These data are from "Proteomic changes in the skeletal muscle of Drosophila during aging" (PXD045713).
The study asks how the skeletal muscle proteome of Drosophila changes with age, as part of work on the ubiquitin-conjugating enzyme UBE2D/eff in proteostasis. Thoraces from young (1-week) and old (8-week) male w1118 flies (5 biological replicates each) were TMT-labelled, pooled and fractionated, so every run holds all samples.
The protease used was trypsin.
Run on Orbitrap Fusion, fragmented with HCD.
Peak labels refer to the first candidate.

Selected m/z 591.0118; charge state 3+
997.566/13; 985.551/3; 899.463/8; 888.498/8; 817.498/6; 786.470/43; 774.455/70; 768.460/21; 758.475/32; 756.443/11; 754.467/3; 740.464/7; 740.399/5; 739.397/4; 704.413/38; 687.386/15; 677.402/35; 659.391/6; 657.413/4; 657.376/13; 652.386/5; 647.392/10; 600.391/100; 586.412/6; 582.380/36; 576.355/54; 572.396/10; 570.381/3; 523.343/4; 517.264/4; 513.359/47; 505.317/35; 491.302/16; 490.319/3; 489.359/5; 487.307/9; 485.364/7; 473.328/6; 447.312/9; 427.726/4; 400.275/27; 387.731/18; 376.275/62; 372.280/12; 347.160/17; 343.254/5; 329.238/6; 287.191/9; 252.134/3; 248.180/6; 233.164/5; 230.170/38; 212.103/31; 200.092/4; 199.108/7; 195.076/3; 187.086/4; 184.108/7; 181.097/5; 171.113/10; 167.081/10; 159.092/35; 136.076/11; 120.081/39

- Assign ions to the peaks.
  376.275  y1 +K[TMT6plex]
505.317  y2 +E
576.355  y3 +A
677.402  y4 +T
774.455  y5 +P
387.731  y5 2+
888.498  y6 +N
985.551  y7 +P
287.191  b1 +[TMT6plex]-G
400.275  b2 +I
513.359  b3 +L
600.391  b4 +S
786.470  b5 +W
997.566  b7 +PN
487.307  y2-H2O
659.391  y4-H2O
756.443  y5-H2O
582.380  b4-H2O
768.460  b5-H2O
372.280  a2
485.364  a3
572.396  a4
758.475  a5
171.113  int. PT-CO
181.097  int. PT-H2O
184.108  int. PN-CO
199.108  int. PT
212.103  int. PN
159.092  imm. W
230.170  intact tag

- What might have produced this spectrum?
  [TMT6plex]-GILSWPNPTAEK[TMT6plex]
How sure: confident, 99%
Other candidates: nothing close

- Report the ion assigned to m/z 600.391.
  m/z 600.391 represents b4, namely the first 4 residues (GILS), charge 1+.

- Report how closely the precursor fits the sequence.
  Using the theoretical m/z of 591.0100, one obtains an error of +3.0 ppm.